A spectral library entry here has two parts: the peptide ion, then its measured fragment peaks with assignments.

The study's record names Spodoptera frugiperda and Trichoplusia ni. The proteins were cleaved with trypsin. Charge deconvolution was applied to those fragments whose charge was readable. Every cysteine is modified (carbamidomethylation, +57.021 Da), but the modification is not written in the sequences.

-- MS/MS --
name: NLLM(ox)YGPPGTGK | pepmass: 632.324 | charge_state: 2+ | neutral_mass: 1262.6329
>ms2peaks
200.139 1.000 a2
556.309 0.645 y6
613.330 0.503 y7
776.393 0.419 y8
228.134 0.414 b2
341.219 0.333 b3
859.430 0.255 y9-CH4SO
180.102 0.254
459.256 0.216 y5
972.514 0.197 y10-CH4SO
923.428 0.169 y9
183.113 0.157
261.127 0.136 int(LM(ox))
538.299 0.120 y6-H2O
129.102 0.116 y1-H2O
155.118 0.106
204.134 0.095 y2
1036.512 0.093 y10
428.214 0.091
324.189 0.077 b3-NH3
595.321 0.075 y7-H2O
147.113 0.071 y1
305.182 0.065 y3
282.181 0.061
323.207 0.061 b3-H2O
410.203 0.058 int(PPGTG)
362.203 0.058 y4
155.082 0.053 int(GP)
283.111 0.053 int(M(ox)Y-CO)
311.106 0.052 int(M(ox)Y)
110.072 0.048
197.128 0.048
136.076 0.048 immonium Y
141.102 0.047
786.377 0.046
441.245 0.046 y5-H2O
252.134 0.042 int(GPP)
127.087 0.042 int(GP-CO)
130.086 0.042 y1-NH3
211.108 0.040 b2-NH3
244.100 0.040
980.432 0.040
353.182 0.038 int(PPGT)
488.253 0.038 b4
758.382 0.038 y8-H2O
169.134 0.035
199.180 0.034 int(LL-CO)
227.175 0.032 int(LL)
368.128 0.032 int(M(ox)YG)
120.081 0.032
175.119 0.031
392.193 0.031
313.223 0.031 a3
227.102 0.029
288.203 0.028
402.206 0.028
842.410 0.027
201.123 0.027
186.124 0.027 y2-H2O
384.197 0.027
467.224 0.025
296.197 0.024
1095.587 0.022
577.307 0.022
Match probability: 99%

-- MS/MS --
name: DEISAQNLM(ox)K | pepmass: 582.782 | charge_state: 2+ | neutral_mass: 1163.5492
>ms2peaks
693.404 1.000
245.077 0.589 b2
217.082 0.490 a2
231.098 0.391
596.353 0.296
203.103 0.277
821.462 0.247
743.404 0.239 y7-CH4SO
129.102 0.209 y1-H2O
110.072 0.188
807.403 0.183 y7
136.076 0.138
294.149 0.137 y2
120.081 0.135
147.113 0.125 y1
181.061 0.122
175.119 0.119
934.547 0.117
499.299 0.111
171.113 0.094
676.378 0.086
199.072 0.080
130.086 0.079 y1-NH3
656.379 0.070
257.113 0.067
201.123 0.065
212.103 0.064
341.218 0.063
213.087 0.061
720.371 0.060 y6
185.092 0.059
514.262 0.057
764.445 0.057
341.146 0.055
358.157 0.054 b3
856.489 0.054 y8-CH4SO
197.129 0.051
140.071 0.049
521.278 0.048 y4
457.277 0.046 y4-CH4SO
199.181 0.045
235.120 0.045
407.233 0.044 y3
492.257 0.044
215.139 0.044
159.076 0.043
325.187 0.042
655.320 0.039
312.153 0.039
326.169 0.039
579.326 0.039
173.129 0.038
207.126 0.037
183.149 0.035
242.150 0.035
168.065 0.034
568.310 0.034
440.251 0.033
230.149 0.033 y2-CH4SO
225.124 0.033
497.234 0.033
454.229 0.032
357.249 0.032
401.179 0.031 int(SAQN)
Match probability: 99%

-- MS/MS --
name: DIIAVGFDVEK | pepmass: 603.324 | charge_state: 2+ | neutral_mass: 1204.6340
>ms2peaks
201.123 1.000 a2
229.118 0.574 b2
694.340 0.440 y6
864.445 0.419 y8
793.408 0.360 y7
342.202 0.292 b3
320.124 0.167 int(GFD)
185.128 0.145 int(IA)
120.081 0.140 immonium F
375.224 0.127 y3
419.192 0.126 int(VGFD)
413.239 0.126 b4
276.155 0.120 y2
490.248 0.116 y4
258.145 0.114 y2-H2O
157.133 0.110 int(IA-CO)
978.532 0.110
398.219 0.098
647.300 0.086
213.087 0.083
518.258 0.081
175.119 0.080
147.113 0.080 y1
727.340 0.076
875.410 0.074
637.318 0.071 y5
584.376 0.070
760.382 0.063
972.463 0.063
977.529 0.061 y9
129.102 0.049 y1-H2O
391.198 0.045
110.072 0.044
840.424 0.044
467.188 0.042
389.215 0.040
221.128 0.039
176.107 0.037
156.102 0.037
141.102 0.036
183.113 0.035
548.235 0.035
143.118 0.034 int(AV-CO)
326.207 0.034
171.113 0.032 int(AV)
300.155 0.031
187.108 0.031 int(DV-CO)
205.097 0.030 int(GF)
130.086 0.030 y1-NH3
286.139 0.029
240.134 0.029
263.102 0.028 int(FD)
297.179 0.027
215.103 0.026 int(DV)
589.298 0.026
364.147 0.025
185.092 0.024
211.144 0.022
812.426 0.021
473.235 0.020
629.286 0.020
497.288 0.019
344.146 0.019 int(DVE)
500.243 0.019
Match probability: 99%

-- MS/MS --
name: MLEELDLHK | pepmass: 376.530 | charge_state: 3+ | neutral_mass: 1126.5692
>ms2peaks
120.081 1.000
637.319 0.683
147.113 0.430 y1
110.072 0.366 immonium H
260.197 0.337
129.102 0.327 y1-H2O
217.137 0.306 a2
130.086 0.254 y1-NH3
284.172 0.233 y2
407.265 0.217
215.139 0.213
522.292 0.191
172.115 0.172
266.161 0.146 y2-H2O
183.055 0.142
512.282 0.129 y4
251.150 0.125
263.103 0.112
397.256 0.109 y3
243.134 0.109
231.061 0.108
201.124 0.105
183.113 0.091
342.222 0.089
754.409 0.086 y6
625.366 0.086 y5
156.077 0.084
233.165 0.084
229.118 0.076
366.177 0.070 int(DLH)
350.134 0.067
865.440 0.064 y7-H2O
736.398 0.063 y6-H2O
175.119 0.059
235.106 0.059
883.450 0.057 y7
245.131 0.055 b2
231.097 0.051
341.218 0.050
330.124 0.048
197.128 0.048
219.150 0.047
242.186 0.047
136.076 0.046
248.161 0.045
241.082 0.043
199.132 0.043 y3²⁺
344.145 0.042
203.103 0.042
649.385 0.040
213.087 0.038
200.139 0.038
195.076 0.037
620.297 0.037
491.211 0.036
455.214 0.033
249.122 0.032
494.271 0.031 y4-H2O
372.177 0.031 int(LEE)
231.114 0.031
170.060 0.028
223.155 0.027
865.433 0.027
234.124 0.027
Match probability: 99%

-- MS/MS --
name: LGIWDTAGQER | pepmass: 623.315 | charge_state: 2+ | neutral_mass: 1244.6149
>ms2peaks
962.432 1.000 y8
661.326 0.943 y6
776.353 0.924 y7
159.092 0.810 immonium W
110.072 0.429
175.119 0.369 y1
560.279 0.335 y5
489.242 0.314 y4
1132.538 0.203 y10
171.113 0.191 b2
209.104 0.171
945.405 0.160 y8-NH3
141.102 0.143
143.118 0.138 a2
302.114 0.119 int(WD)
285.087 0.108
136.076 0.106
129.103 0.103
272.177 0.098 int(IW-CO)
181.109 0.087
120.081 0.086
284.197 0.084 b3
218.150 0.081
541.346 0.078
170.060 0.078
187.144 0.077
130.065 0.076
147.113 0.076
758.342 0.075 y7-H2O
927.390 0.075
943.425 0.070
300.171 0.069 int(IW)
759.330 0.064 y7-NH3
629.398 0.064
132.081 0.059
470.278 0.059 b4
158.093 0.055 y1-NH3
617.299 0.055
304.162 0.052 y2
187.087 0.051
530.332 0.048
455.188 0.047
287.135 0.047 y2-NH3
644.303 0.047 y6-NH3
251.151 0.047
415.197 0.045 y3-NH3
130.086 0.044
1075.516 0.041 y9
306.156 0.040
215.139 0.040
122.072 0.038
742.484 0.038
142.123 0.038
851.479 0.037
432.219 0.036 y3
403.161 0.036 int(WDT)
197.129 0.036
239.176 0.035
223.155 0.034
643.317 0.033 y6-H2O
543.251 0.032 y5-NH3
216.098 0.030
186.087 0.029 int(GQ)
213.087 0.028
Match probability: 99%